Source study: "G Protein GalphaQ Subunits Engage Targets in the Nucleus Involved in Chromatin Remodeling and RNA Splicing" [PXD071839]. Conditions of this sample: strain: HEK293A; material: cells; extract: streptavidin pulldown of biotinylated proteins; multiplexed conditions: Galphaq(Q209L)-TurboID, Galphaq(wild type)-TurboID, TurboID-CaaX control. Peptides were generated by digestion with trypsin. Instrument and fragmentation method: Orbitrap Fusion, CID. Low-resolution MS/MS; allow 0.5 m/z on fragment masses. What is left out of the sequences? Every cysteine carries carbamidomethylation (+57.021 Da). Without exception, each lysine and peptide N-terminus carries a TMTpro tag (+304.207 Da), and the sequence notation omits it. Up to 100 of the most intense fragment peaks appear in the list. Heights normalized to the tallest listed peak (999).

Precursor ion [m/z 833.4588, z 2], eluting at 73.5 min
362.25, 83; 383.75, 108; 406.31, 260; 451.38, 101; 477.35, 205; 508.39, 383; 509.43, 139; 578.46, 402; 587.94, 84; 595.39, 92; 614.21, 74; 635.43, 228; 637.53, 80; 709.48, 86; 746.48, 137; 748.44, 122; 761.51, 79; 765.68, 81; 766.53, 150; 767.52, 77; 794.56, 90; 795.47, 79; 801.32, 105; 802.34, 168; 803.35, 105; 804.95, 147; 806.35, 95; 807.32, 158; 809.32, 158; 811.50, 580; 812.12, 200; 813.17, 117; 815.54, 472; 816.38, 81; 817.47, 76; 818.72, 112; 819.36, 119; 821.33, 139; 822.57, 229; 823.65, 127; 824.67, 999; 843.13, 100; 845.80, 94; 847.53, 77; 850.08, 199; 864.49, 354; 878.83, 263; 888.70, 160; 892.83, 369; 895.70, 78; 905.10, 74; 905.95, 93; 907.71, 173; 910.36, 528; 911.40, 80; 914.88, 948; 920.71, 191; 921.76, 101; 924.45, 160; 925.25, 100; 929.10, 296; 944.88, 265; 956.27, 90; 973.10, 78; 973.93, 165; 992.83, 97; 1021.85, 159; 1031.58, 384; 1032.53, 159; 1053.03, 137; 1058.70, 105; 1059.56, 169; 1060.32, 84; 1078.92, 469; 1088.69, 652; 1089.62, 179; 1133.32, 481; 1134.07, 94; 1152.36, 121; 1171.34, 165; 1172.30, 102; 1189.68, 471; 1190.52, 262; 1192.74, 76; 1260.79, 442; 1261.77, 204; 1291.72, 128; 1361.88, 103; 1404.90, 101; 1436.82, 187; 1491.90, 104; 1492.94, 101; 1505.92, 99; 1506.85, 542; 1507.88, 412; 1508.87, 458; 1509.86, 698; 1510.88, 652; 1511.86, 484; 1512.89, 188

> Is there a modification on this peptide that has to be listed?
None.

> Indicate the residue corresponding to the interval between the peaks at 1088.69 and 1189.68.
The gap comes to 100.99. The residue that fits is threonine (T), residue mass 101.05.

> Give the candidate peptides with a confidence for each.
TATGPSTGGGTVISR (99%)

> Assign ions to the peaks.
824.67 prec-H2O(2+) | 1088.69 y12 | 1189.68 y13 | 1260.79 y14 | 578.46 b3 | 1031.58 y11 | 1190.52 y13 M+1 | 406.31 b1 | 635.43 b4 | 477.35 b2 | 1261.77 y14 M+1 | 920.71 b7 | 1089.62 y12 M+1 | 1032.53 y11 M+1 | 746.48 y8 | 1291.72 b12 | 1491.90 b14 | 1404.90 b13 | 921.76 b7 M+1 | 1492.94 b14 M+1 | 595.39 y13(2+) | 847.53 y9 | 1192.74 b11

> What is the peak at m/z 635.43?
m/z 635.43 is identified as b4, representing the first 4 residues (TATG), charge 1+.

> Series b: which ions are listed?
b1, b2, b3, b4, b7, b11, b12, b13 and b14.